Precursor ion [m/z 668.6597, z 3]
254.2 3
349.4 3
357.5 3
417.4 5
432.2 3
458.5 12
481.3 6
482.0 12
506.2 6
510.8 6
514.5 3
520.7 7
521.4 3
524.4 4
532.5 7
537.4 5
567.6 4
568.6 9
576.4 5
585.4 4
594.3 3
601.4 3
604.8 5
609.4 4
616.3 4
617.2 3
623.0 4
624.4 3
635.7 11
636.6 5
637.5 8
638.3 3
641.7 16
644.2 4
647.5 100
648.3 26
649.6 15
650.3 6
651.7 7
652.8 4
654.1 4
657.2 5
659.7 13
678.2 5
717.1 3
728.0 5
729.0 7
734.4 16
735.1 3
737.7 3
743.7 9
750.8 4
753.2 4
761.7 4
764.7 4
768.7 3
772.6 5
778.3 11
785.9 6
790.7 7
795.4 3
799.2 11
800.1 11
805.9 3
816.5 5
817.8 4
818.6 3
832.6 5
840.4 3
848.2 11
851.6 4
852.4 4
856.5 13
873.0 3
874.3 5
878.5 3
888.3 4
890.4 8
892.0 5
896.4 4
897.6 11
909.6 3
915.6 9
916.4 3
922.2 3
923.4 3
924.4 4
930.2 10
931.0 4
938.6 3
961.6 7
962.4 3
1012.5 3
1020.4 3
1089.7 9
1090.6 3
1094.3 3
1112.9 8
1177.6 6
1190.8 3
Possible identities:
1. RPYDSDNLQHEELLM[+15.9949]K: 99%
Mods: oxidation on M15 | Elemental formula: C85H134N24O30S | Monoisotopic mass: 2002.9418 Da | Precursor error: +7.7 ppm | Explained intensity: 19% | Bond coverage: 7 of 15 | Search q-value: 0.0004 | Protein match: ELMO domain-containing protein 2 (ELMOD2, Q8IZ81) | Location: 118-133 | Residues whose order the peaks leave open: R1-Y3, D4-D6, N7-L8, E12-L13, L14-K16
Fragment matches: {"649.6": "y5", "778.3": "y6", "915.6": "y7", "458.5": "y7^2", "635.7": "y10^2", "417.4": "b3", "734.4": "b6", "961.6": "b8", "1089.7": "b9", "799.2": "b13^2", "897.6": "y7-H2O", "916.4": "y7+i", "962.4": "b8+i", "1090.6": "b9+i"}

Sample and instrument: The sample was taken from Homo sapiens. Conditions of this sample: strain: RERF-LC-KJ; material: cells; health: lung adenocarcinoma. The digestion used trypsin. Data were collected with CID fragmentation on LTQ Orbitrap. Fragment m/z values are accurate only to about 0.5.